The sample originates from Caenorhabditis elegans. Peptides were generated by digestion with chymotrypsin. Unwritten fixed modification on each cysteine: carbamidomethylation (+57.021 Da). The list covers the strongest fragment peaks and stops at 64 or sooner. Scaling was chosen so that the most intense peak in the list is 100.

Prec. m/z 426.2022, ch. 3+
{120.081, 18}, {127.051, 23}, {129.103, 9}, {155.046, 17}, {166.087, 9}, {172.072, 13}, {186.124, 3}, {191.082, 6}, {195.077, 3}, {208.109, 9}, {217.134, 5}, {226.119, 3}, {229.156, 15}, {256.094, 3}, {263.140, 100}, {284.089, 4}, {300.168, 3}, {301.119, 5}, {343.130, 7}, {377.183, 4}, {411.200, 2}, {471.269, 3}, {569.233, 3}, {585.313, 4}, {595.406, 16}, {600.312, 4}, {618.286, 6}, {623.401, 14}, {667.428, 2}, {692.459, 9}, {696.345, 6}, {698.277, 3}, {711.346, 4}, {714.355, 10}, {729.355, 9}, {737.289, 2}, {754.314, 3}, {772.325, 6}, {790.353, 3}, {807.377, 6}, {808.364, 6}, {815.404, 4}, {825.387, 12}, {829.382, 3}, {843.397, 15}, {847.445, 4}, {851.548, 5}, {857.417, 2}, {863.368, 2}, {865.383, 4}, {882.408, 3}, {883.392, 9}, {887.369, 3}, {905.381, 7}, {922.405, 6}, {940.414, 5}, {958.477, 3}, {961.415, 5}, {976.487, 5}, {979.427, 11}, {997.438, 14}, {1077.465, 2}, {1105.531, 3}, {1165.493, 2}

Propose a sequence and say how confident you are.
* GNEEREGKNPF (almost certain, 99%)

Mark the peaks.
y1 166.087; y2 263.140; y3 377.183; y7 847.445; y8 976.487; y9 1105.531; b2 172.072; b3 301.119; b7 772.325; y8-H2O 958.477; b2-NH3 155.046; b3-NH3 284.089; b5-NH3 569.233; b6-NH3 698.277; b7-H2O 754.314; b8-H2O 882.408; b8-NH3 883.392; b9-NH3 997.438; int. GK 186.124; int. GKN 300.168; int. REGK 471.269; imm F 120.081

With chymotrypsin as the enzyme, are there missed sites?
No.

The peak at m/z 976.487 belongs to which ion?
Peak m/z 976.487 -> y8: the last 8 residues (EREGKNPF), charge 1+.

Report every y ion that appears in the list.
y1, y2, y3, y7, y8 and y9.

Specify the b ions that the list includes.
b2, b3 and b7.